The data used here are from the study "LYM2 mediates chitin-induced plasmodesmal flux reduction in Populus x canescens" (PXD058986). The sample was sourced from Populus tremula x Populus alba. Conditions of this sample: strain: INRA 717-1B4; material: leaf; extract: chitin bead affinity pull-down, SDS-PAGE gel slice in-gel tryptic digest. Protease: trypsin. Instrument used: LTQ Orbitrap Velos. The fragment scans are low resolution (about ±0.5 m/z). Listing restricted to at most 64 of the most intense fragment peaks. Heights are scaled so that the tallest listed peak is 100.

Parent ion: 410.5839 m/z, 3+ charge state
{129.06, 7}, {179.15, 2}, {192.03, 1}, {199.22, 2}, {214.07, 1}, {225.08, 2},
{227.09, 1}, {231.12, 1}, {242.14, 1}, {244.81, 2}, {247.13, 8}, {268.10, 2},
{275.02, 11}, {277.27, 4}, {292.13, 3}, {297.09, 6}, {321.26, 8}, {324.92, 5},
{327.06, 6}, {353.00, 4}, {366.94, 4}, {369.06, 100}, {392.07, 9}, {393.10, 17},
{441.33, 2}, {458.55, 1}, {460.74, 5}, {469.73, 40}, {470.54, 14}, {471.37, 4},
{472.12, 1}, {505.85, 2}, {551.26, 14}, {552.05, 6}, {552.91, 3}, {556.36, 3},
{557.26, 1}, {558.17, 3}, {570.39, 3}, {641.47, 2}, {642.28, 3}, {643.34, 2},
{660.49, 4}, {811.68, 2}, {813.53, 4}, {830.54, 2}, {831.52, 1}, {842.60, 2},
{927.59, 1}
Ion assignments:
570.39 y5
641.47 y6 +A
321.26 y6^2
469.73 y9^2 +PTV
551.26 y10^2 +Y
292.13 b2 +KY
660.49 b6
830.54 b8 +VA
275.02 b2-17
813.53 b8-17
Top hit: KYPTVAVAKPR
Assignment confidence: 0.99
Chemical formula: C57H96N16O14 | Calculated mass: 1228.7292 Da | Intensity explained: 27% | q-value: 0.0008 | Observed mass: 1228.730 Da